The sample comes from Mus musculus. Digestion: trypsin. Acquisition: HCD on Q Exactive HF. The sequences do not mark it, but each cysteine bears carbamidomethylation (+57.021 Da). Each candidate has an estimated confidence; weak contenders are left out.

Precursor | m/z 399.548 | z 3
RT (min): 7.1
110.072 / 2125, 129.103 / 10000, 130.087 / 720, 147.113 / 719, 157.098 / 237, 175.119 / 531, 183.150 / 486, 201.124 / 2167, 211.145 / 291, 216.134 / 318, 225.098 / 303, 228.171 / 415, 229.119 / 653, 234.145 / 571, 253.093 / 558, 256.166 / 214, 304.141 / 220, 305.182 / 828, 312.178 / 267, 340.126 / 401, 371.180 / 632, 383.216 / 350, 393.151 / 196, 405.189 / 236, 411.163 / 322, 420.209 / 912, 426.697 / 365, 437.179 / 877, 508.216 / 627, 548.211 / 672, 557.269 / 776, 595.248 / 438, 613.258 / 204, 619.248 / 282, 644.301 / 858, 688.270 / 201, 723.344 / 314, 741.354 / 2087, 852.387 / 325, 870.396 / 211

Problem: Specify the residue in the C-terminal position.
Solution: K, lysine.

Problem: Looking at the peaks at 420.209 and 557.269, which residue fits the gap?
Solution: A residue mass of 137.059, that of histidine (H), matches the observed gap of 137.060.

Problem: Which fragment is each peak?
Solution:
* 147.11 = y1 +K
* 234.15 = y2 +S
* 305.18 = y3 +A
* 420.21 = y4 +D
* 557.27 = y5 +H
* 644.30 = y6 +S
* 741.35 = y7 +P
* 371.18 = y7²⁺
* 870.40 = y8 +E
* 228.17 = b2 +VK
* 129.10 = y1-H2O
* 130.09 = y1-NH3
* 216.13 = y2-H2O
* 723.34 = y7-H2O
* 852.39 = y8-H2O
* 426.70 = y8-H2O²⁺
* 211.15 = b2-NH3
* 340.13 = internal SHD
* 411.16 = internal SHDA
* 437.18 = internal PSHD
* 508.22 = internal PSHDA
* 595.25 = internal PSHDAS
* 110.07 = imm H

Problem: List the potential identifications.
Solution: VKVEPSHDASK (0.99)

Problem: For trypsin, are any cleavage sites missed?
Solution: n = 1; after K2.

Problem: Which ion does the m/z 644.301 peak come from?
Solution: Ion y6 is the peak at m/z 644.301: the last 6 residues (SHDASK), charge 1+.